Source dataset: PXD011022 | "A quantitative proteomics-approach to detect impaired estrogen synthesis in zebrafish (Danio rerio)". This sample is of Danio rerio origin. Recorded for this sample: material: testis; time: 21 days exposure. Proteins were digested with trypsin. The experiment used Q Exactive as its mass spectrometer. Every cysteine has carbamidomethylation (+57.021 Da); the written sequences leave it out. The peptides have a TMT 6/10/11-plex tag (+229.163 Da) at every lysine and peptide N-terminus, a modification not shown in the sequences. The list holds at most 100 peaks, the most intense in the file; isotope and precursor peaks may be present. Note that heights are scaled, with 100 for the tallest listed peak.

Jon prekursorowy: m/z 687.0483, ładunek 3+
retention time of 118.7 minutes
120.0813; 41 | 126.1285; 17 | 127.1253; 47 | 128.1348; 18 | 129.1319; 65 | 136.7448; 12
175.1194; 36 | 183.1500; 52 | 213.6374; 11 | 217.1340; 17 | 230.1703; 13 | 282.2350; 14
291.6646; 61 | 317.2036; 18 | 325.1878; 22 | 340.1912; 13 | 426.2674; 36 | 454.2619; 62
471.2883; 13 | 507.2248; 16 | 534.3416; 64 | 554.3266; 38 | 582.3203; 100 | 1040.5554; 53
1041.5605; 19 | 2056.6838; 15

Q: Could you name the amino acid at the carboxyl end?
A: R, arginine.

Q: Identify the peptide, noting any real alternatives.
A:
  SHQPINIPFFDVFLR (very high, 99%)

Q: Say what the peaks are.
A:
mz,ion
120.08,imm F
126.13,reporter
127.13,reporter
128.13,reporter
129.13,reporter
175.12,y1
230.17,intact tag
291.66,b3++
317.20,b1
325.19,y5++
340.19,b4++
426.27,a2
454.26,b2
507.22,PFFD internal
534.34,y4
554.33,a3
582.32,b3
1040.56,y8
1041.56,y8 isotope

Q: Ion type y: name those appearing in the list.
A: y1, y4, y5 and y8.

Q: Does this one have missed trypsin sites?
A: The peptide contains none.

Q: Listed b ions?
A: b1, b2, b3 and b4.

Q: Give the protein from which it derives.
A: Cullin-9 isoform X1 (cul9, A0AC58H3W0), residues 1180 to 1194.